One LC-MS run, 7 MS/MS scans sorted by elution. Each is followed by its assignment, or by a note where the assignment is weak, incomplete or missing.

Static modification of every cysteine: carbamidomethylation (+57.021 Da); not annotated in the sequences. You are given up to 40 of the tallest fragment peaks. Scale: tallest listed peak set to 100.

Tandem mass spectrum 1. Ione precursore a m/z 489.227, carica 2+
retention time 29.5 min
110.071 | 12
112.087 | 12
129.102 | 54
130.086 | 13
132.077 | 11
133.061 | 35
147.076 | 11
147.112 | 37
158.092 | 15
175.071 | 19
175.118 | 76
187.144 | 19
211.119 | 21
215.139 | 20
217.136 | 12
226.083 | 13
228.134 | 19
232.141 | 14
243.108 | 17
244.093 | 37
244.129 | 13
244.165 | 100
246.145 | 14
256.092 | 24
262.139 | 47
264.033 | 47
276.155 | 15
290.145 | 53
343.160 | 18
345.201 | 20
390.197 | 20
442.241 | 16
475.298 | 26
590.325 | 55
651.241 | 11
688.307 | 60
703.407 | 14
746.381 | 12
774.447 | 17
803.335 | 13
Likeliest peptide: ARVDMDDR [75%]
Precursor neutral mass: 976.439 Da
Assignments: y1 at 175.118; b6 at 688.307; y2 at 290.145; b2-17 at 211.119; b4 at 442.241; y1-17 at 158.092; b7 at 803.335; imm R-17 at 112.087; y5 at 651.241

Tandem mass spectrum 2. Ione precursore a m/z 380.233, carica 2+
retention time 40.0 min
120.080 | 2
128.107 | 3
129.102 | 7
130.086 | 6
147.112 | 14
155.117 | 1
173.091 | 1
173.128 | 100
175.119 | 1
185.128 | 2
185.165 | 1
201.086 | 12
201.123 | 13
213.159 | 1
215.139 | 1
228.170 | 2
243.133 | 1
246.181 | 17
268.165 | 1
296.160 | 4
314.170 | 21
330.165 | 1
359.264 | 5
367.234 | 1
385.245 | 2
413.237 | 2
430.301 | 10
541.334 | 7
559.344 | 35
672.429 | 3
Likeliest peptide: SLEALVK [95%]
Chemical formula: C34H62N8O11
Precursor neutral mass: 758.451 Da
Residues whose order the peaks leave open: none
Assignments: a2 at 173.128; y5 at 559.344; int(LEA) at 314.170; y2 at 246.181; y1 at 147.112; b2 at 201.123; int(EA) at 201.086; y4 at 430.301; y5-18 at 541.334; y1-18 at 129.102; y1-17 at 130.086; y3 at 359.264; int(LEA-18) at 296.160; y6 at 672.429; y2-18 at 228.170; int(EALV) at 413.237; int(AL) at 185.128; int(LV-28) at 185.165; b3 at 330.165; int(LE-28) at 215.139; int(EA-28) at 173.091; int(LE) at 243.133; int(LV) at 213.159

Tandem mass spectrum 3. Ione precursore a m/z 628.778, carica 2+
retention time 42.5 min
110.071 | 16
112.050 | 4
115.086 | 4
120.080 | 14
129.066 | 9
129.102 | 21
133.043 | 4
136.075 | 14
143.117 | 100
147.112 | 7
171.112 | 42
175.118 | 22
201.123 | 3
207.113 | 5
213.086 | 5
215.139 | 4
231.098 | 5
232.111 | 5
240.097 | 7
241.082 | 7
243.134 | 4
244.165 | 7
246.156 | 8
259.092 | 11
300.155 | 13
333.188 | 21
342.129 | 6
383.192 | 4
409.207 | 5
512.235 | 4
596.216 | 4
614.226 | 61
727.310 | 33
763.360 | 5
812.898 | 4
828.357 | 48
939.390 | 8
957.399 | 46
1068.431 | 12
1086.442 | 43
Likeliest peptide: none found
Precursor neutral mass: 1255.541 Da

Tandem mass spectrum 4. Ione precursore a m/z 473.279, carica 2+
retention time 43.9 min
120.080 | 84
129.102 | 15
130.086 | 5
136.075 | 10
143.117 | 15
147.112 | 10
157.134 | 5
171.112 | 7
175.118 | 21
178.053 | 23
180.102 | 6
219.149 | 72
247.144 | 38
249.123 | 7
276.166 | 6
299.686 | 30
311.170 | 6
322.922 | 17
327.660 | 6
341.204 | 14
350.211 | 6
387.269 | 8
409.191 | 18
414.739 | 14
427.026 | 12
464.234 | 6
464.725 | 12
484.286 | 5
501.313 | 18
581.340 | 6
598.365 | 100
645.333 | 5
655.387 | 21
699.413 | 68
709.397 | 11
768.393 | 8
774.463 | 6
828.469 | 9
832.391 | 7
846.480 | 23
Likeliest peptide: VFTPNVLR [95%]
Chemical formula: C44H72N12O11
Precursor neutral mass: 944.543 Da
Residues whose order the peaks leave open: V6-L7
Assignments: y5 at 598.365; imm F at 120.080; a2 at 219.149; y6 at 699.413; b2 at 247.144; y5^2+ at 299.686; y7 at 846.480; y1 at 175.118; y4 at 501.313; y7-18^2+ at 414.739; y6-18^2+ at 341.204; y7-18 at 828.469; y3 at 387.269; int(FT) at 249.123; y5-17 at 581.340; int(PNV) at 311.170; y6^2+ at 350.211; y4-17 at 484.286

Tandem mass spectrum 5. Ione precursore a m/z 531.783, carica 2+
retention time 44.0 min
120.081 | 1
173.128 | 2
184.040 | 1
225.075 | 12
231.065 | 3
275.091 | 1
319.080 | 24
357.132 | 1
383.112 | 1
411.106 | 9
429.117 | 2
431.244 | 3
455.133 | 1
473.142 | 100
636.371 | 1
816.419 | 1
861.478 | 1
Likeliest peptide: VFEDNGLIR [60%]
Precursor neutral mass: 1061.551 Da
Assignments: y7 at 816.419; imm F at 120.081

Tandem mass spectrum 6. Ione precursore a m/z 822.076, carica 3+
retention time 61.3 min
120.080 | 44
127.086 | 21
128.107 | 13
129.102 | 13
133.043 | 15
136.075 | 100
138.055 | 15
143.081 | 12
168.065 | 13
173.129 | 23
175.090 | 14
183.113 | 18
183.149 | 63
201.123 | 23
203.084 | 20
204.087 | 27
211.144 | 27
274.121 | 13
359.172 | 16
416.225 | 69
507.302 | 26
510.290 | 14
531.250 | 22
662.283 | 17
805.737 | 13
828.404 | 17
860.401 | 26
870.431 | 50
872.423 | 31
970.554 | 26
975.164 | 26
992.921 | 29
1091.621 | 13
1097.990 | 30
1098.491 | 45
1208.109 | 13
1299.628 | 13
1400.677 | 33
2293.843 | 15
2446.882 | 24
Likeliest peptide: no confident match
Precursor neutral mass: 2463.206 Da

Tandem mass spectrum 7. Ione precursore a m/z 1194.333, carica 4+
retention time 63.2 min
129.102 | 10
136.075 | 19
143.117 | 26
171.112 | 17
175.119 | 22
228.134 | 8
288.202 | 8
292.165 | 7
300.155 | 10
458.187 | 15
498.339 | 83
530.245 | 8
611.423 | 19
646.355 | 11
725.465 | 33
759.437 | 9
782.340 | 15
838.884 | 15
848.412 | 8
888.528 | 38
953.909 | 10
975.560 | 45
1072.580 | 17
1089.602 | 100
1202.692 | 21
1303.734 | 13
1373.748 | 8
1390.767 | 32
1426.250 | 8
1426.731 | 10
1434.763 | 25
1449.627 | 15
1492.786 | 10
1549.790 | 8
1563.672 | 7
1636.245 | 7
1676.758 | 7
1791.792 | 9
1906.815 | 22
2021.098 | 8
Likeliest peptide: no peptide assigned
Precursor neutral mass: 4773.303 Da

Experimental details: The sample: organism: Brassica napus; material: rapeseed protein isolate; extract: alkaline extraction, acid precipitation, soluble at pH 7.2, ultrafiltration 3 kDa. Digestion was done with trypsin. Instrument used: Orbitrap Exploris 480. Fragmentation used: HCD.